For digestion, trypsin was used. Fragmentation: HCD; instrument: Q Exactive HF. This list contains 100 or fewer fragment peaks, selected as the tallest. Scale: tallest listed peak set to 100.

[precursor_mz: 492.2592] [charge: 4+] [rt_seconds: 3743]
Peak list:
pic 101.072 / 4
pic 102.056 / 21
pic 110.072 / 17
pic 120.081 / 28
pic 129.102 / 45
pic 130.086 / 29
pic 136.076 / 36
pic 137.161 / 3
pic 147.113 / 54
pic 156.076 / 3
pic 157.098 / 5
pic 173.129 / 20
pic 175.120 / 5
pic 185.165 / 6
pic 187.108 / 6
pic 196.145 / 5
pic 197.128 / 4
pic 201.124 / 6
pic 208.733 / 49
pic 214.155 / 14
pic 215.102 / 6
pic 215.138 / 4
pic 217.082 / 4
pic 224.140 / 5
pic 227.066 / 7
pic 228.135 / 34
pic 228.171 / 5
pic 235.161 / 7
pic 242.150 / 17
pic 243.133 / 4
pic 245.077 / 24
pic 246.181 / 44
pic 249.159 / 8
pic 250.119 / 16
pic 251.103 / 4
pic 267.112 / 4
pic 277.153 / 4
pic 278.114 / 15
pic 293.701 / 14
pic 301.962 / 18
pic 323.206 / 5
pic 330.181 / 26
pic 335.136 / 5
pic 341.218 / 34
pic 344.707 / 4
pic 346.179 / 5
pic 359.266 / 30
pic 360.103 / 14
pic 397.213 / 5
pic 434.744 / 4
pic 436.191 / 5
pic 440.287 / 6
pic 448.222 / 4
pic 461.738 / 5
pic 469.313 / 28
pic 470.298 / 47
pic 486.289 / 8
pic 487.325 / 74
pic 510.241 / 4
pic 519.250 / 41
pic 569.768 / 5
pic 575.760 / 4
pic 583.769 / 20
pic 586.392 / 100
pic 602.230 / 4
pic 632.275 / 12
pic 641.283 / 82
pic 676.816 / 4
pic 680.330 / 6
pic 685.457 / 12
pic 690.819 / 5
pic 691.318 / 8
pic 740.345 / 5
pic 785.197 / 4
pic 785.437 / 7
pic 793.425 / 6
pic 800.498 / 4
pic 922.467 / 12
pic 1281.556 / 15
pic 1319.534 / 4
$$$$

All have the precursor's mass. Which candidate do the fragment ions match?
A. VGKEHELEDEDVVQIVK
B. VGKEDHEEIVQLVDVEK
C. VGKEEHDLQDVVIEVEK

A
Series b and y, matched ions: 20 for A, 3 for B and 4 for C.

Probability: 0.99
What each peak is:
147.11 → y1 +K
246.18 → y2 +V
359.27 → y3 +I
487.33 → y4 +Q
586.39 → y5 +V
293.70 → y5++
685.46 → y6 +V
800.50 → y7 +D
157.10 → b2 +VG
680.33 → b6
793.43 → b7 +L
397.21 → b7++
922.47 → b8 +E
461.74 → b8++
519.25 → b9++ +D
583.77 → b10++ +E
1281.56 → b11 +D
641.28 → b11++
690.82 → b12++ +V
740.35 → b13++ +V
130.09 → y1-NH3
228.17 → y2-H2O
469.31 → y4-H2O
470.30 → y4-NH3
510.24 → b9-H2O++
632.28 → b11-H2O++
129.10 → a2
187.11 → int(DV-CO)
214.16 → int(QI-CO)
215.10 → int(DV)
215.14 → int(EL-CO)
217.08 → int(ED-CO)
227.07 → int(ED-H2O)
228.14 → int(VQ)
242.15 → int(QI)
243.13 → int(EL)
245.08 → int(ED)
341.22 → int(VQI)
360.10 → int(DED)
440.29 → int(VVQI)
101.07 → Q immonium
102.06 → E immonium
110.07 → H immonium
691.32 → b12++ isotope